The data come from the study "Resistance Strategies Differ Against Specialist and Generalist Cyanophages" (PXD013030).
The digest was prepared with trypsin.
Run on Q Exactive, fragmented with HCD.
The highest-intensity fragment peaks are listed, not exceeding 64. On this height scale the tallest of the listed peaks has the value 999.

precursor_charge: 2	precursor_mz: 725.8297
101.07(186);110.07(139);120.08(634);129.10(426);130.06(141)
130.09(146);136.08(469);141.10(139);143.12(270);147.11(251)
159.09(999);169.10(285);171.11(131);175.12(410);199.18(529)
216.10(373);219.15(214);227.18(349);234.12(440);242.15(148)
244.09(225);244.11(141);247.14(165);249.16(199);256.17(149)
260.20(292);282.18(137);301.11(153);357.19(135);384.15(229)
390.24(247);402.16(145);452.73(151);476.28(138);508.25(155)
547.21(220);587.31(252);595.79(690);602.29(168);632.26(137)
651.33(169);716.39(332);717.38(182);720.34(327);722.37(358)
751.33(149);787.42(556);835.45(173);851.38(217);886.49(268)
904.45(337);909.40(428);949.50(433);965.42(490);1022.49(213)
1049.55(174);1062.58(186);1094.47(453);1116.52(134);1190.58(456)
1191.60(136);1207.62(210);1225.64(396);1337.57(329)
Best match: IGWENMDETDLK - 99%
Calculated monoisotopic mass: 1449.6446 Da | Error: +0.2 ppm | Explained intensity: 26% | Observed mass: 1449.645 Da | Stretches of unproven order: D7-D10
Peak identities: 129.10 y1-H2O, 130.09 y1-NH3, 143.12 a2, 147.11 y1, 159.09 W immonium, 171.11 b2, 260.20 y2, 357.19 b3, 632.26 y10-NH3^2, 720.34 y6, 851.38 y7, 965.42 y8, 1094.47 y9, 1337.57 y11